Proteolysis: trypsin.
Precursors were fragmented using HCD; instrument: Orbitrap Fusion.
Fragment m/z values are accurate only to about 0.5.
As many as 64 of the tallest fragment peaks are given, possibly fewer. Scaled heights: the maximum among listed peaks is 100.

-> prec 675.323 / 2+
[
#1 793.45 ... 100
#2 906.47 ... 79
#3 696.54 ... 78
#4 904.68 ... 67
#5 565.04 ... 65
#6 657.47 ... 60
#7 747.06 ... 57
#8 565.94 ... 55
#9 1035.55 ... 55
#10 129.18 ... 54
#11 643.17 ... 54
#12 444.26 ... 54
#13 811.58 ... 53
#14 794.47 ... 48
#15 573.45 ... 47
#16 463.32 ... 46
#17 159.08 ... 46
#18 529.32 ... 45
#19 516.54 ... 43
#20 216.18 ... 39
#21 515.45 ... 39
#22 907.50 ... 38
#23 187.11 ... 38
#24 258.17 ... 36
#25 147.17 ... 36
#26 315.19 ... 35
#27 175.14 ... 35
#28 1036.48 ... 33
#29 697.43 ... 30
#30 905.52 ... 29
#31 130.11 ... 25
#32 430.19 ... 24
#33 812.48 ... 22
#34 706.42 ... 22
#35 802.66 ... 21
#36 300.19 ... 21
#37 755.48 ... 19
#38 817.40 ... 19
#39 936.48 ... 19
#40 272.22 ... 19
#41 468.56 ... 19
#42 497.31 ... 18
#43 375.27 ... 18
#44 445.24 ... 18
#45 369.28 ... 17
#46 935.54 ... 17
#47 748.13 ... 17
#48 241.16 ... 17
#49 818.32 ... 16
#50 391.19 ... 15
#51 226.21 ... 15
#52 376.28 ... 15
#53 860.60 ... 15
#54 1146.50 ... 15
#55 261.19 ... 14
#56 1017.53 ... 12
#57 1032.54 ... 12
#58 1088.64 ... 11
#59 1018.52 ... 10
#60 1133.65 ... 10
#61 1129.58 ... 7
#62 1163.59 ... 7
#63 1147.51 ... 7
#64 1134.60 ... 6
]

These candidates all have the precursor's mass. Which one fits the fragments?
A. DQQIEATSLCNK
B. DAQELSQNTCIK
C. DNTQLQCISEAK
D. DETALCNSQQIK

Answer: B

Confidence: 99%
Assigned peaks:
| m/z | ion |
|---|---|
| 147.17 | y(1) |
| 706.42 | y(6) |
| 793.45 | y(7) |
| 906.47 | y(8) |
| 1035.55 | y(9) |
| 1163.59 | y(10) |
| 187.11 | b(2) |
| 315.19 | b(3) |
| 444.26 | b(4) |
| 129.18 | y(1)-H2O |
| 1017.53 | y(9)-H2O |
| 1146.50 | y(10)-NH3 |
| 159.08 | a(2) |
| 529.32 | a(5) |
| 445.24 | b(4) M+1 |
| 794.47 | y(7) M+1 |
| 907.50 | y(8) M+1 |
| 1036.48 | y(9) M+1 |
| 1147.51 | y(10)-NH3 M+1 |